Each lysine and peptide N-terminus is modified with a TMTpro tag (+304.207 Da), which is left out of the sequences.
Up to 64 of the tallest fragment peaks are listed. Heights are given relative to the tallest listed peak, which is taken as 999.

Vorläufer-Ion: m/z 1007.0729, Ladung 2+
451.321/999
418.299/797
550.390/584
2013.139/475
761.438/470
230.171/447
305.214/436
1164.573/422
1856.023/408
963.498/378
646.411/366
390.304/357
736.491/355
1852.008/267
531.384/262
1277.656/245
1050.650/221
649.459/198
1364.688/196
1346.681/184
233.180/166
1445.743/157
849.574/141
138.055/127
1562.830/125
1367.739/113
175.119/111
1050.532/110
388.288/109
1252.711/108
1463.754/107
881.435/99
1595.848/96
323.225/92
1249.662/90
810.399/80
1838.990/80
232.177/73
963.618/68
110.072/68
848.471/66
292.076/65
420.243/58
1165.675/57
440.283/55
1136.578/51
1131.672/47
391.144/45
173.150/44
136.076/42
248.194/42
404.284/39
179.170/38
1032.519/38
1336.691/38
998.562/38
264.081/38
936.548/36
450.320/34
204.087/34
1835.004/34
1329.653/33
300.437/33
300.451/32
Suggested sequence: IIDDSDSNLSVVK
Certainty: low
Lower-ranked matches: ILDDSDSNLSVVK [low]
Leucine and isoleucine cannot be told apart here.
Measured neutral mass: 2012.131 Da
Marked peaks for the leading candidate:
m/z 305.21: cleaved tag
m/z 390.30: a1
m/z 418.30: b1
m/z 451.32: y1
m/z 531.38: b2
m/z 550.39: y2
m/z 646.41: b3
m/z 649.46: y3
m/z 736.49: y4
m/z 761.44: b4
m/z 848.47: b5
m/z 849.57: y5
m/z 963.50: b6
m/z 963.62: y6
m/z 998.56: precursor-NH3²⁺
m/z 1032.52: b7-H2O
m/z 1050.53: b7
m/z 1050.65: y7
m/z 1136.58: a8
m/z 1164.57: b8
m/z 1165.68: y8
m/z 1249.66: a9
m/z 1252.71: y9
m/z 1277.66: b9
m/z 1336.69: a10
m/z 1346.68: b10-H2O
m/z 1364.69: b10
m/z 1367.74: y10
m/z 1445.74: b11-H2O
m/z 1463.75: b11
m/z 1562.83: b12
m/z 1595.85: y12
m/z 2013.14: precursor

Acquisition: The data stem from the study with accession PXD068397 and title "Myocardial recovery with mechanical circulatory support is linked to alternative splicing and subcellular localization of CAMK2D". The sample derives from Homo sapiens. The sample was digested using trypsin. The measurements were made on Q Exactive HF-X. Where isotope peaks gave a fragment's charge, it was converted to its singly charged m/z.